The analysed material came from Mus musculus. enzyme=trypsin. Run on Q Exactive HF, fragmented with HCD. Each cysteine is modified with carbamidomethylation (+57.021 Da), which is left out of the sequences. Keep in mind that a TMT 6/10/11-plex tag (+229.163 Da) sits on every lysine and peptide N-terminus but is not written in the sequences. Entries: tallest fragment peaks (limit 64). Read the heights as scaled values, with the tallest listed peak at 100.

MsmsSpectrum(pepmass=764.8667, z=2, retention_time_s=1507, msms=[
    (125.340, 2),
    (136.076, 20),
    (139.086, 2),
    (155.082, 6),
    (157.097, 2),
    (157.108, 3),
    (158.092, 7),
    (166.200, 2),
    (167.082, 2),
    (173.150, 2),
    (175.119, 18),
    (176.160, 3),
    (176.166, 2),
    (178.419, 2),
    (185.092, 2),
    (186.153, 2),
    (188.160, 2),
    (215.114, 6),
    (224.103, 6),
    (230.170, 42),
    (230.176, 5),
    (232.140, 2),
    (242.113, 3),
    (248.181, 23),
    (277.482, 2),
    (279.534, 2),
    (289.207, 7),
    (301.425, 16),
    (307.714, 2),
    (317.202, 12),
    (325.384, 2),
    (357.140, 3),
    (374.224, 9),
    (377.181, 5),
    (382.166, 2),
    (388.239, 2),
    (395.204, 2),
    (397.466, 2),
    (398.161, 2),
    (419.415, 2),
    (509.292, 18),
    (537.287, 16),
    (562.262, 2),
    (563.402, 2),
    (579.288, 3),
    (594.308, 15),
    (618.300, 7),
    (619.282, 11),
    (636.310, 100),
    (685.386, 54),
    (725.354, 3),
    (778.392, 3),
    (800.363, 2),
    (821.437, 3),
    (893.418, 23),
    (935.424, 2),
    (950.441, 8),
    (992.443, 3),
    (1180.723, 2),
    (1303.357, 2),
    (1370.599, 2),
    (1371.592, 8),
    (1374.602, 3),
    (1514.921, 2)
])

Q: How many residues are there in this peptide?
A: The peptide has 13 residues.

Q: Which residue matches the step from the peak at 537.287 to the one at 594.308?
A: Peak-to-peak difference 57.021; matches glycine (G), residue mass 57.021.

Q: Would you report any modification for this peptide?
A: No reportable modification.

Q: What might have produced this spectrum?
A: SGYGPSDGPSYGR, 0.99

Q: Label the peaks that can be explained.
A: 136.076: immonium Y; 155.082: internal GP; 157.097: internal PS-CO; 157.108: y1-H2O; 158.092: y1-NH3; 167.082: internal PS-H2O; 175.119: y1; 185.092: internal PS; 215.114: y2-NH3; 224.103: internal GPS-H2O; 230.170: whole tag; 232.140: y2; 242.113: internal GPS; 289.207: a1; 317.202: b1; 357.140: internal GPSD; 374.224: b2; 395.204: y3; 509.292: a3; 537.287: b3; 562.262: y5-NH3; 579.288: y5; 594.308: b4; 618.300: y6-H2O; 619.282: y6-NH3; 636.310: y6; 778.392: b6; 893.418: b7; 935.424: y9; 950.441: b8; 992.443: y10

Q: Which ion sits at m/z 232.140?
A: The peak at m/z 232.140 is the ion y2, which here means the last 2 residues (GR), charge 1+.